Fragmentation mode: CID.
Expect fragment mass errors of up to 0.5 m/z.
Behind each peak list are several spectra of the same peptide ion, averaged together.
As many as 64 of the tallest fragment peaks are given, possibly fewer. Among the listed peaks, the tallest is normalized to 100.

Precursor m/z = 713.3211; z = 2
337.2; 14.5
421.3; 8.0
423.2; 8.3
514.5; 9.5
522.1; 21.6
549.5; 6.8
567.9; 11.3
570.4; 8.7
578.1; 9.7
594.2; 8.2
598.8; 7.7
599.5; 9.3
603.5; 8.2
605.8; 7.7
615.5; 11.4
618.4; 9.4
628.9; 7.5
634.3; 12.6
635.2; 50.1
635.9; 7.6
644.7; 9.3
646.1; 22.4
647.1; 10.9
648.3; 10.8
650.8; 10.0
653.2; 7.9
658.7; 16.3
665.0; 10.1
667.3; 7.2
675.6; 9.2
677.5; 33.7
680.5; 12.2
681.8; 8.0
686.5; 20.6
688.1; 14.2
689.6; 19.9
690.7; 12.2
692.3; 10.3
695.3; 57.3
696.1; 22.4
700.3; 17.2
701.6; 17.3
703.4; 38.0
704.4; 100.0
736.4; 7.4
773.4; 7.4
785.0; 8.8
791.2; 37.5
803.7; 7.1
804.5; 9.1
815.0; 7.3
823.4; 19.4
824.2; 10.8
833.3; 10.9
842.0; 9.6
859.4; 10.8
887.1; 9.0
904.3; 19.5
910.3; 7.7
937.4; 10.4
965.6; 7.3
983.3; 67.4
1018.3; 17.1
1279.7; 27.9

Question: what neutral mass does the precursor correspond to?
The calculation (m/z − 1.00728) × 2 returns 1424.628 Da.

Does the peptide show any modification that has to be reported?
Yes, this peptide has carbamidomethylation on C5 and carbamidomethylation on C10.

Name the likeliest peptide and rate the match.
AEELC(cam)STLNC(cam)TK 99%

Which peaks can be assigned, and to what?
m/z 522.1: y4
m/z 635.2: y5
m/z 677.5: y11^2
m/z 704.4: prec-H2O^2
m/z 736.4: y6
m/z 773.4: b7-H2O
m/z 791.2: b7
m/z 823.4: y7
m/z 904.3: b8
m/z 983.3: y8
m/z 1018.3: b9

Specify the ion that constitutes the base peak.
m/z 704.4, ion prec-H2O^2, the whole peptide after loss of water.